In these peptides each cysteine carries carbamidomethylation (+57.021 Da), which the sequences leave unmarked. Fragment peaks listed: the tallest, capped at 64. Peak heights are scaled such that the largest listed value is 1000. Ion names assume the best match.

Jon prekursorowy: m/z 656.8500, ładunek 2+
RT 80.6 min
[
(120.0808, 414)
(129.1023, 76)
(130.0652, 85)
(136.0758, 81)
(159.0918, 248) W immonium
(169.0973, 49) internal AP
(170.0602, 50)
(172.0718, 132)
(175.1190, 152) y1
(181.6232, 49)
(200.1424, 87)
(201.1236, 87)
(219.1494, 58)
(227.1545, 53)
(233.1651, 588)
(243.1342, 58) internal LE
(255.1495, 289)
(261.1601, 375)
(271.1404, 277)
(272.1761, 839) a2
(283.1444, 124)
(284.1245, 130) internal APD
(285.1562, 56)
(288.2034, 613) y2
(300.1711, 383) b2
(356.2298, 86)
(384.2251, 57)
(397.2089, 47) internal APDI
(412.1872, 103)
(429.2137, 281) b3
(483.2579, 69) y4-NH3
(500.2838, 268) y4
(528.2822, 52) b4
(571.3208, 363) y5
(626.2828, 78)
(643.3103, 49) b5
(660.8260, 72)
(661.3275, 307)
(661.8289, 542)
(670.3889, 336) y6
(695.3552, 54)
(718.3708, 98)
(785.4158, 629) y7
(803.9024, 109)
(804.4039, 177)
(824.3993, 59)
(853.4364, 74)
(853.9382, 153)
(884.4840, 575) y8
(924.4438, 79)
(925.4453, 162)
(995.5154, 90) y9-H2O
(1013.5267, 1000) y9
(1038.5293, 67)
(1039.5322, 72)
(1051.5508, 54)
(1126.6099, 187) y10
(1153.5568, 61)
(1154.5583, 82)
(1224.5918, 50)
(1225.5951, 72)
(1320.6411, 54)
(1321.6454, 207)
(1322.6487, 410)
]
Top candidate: WLEVDVAPDIR
Estimated confidence: secure
PTMs: none; Calculated monoisotopic mass: 1311.6823 Da; Precursor mass error: +2.4 ppm; Share of listed intensity explained: 51%; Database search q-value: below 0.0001

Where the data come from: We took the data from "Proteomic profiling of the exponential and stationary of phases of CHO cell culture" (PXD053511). Organism(s): Cricetulus griseus. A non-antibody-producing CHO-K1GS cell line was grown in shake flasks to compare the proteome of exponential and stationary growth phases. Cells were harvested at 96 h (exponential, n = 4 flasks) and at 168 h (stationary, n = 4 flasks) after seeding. Sample conditions: strain: CHO-K1GS (non-antibody producing); material: cell pellet; medium: CD FortiCHO with 4 mM L-glutamine; treatment: cycloheximide before harvest; dose: 100 µg/ml for 5 min; time: 96 h (exponential phase). Enzyme used for proteolysis: trypsin. Spectra from Orbitrap Eclipse, fragmentation method HCD.